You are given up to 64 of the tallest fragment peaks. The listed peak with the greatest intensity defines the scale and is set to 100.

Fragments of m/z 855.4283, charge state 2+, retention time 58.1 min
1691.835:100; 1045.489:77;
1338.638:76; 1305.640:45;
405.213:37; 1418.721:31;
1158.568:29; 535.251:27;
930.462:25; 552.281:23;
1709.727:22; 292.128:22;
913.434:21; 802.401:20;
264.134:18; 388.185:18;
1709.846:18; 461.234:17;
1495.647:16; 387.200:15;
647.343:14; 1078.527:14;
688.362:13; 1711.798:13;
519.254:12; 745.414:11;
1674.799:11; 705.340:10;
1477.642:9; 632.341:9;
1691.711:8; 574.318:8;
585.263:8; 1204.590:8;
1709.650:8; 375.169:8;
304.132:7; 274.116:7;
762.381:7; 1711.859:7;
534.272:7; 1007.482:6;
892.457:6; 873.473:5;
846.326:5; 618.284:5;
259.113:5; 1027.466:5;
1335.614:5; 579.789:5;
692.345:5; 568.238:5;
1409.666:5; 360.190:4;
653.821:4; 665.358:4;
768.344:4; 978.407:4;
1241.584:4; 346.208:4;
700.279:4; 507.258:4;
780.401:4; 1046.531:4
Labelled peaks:
a(2)	264.134
b(2)-H2O	274.116
b(2)	292.128
y(3)	346.208
b(3)-H2O	387.200
b(3)-NH3	388.185
b(3)	405.213
y(4)	461.234
b(4)-H2O	534.272
b(4)-NH3	535.251
b(4)	552.281
y(5)	574.318
y(10)^2+	579.789
b(5)	665.358
y(6)	688.362
b(6)-H2O	762.381
y(7)	802.401
y(8)-NH3	913.434
y(8)	930.462
y(9)	1045.489
y(10)	1158.568
y(11)	1305.640
y(12)	1418.721
prec	1709.846
Candidate: QYIFIDQNNIDQAK (almost certain)
Mods: none | Molecular formula: C76H116N20O25 | Monoisotopic mass: 1708.8420 Da | Precursor mass error: -0.0 ppm | Bonds covered: 10 of 13 | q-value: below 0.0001 | Stretches of unproven order: Q1-Y2, Q12-K14

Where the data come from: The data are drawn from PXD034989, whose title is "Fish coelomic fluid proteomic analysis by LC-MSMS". Digestion was done with trypsin. The data come from timsTOF Pro.